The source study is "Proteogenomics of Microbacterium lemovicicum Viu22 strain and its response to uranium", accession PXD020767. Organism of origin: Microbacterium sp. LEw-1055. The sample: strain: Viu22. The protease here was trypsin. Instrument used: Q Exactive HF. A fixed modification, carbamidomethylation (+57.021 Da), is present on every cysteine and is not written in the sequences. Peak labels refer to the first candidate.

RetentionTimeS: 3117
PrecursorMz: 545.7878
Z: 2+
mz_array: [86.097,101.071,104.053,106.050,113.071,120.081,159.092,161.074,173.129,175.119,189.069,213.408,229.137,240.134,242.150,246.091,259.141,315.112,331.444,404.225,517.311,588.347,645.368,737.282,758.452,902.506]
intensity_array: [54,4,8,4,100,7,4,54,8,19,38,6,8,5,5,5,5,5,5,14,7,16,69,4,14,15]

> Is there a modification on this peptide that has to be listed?
No, none.

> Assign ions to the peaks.
y1	175.119
y3	404.225
y4	517.311
y5	588.347
y6	645.368
y7	758.452
y9	902.506
b2	189.069
b3	246.091
y2-NH3	259.141
b4-H2O	315.112
a2	161.074
int(LQ)	242.150
immonium L/I	86.097
immonium Q	101.071
immonium M	104.053

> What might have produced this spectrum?
GMGSLGALQTR (99%)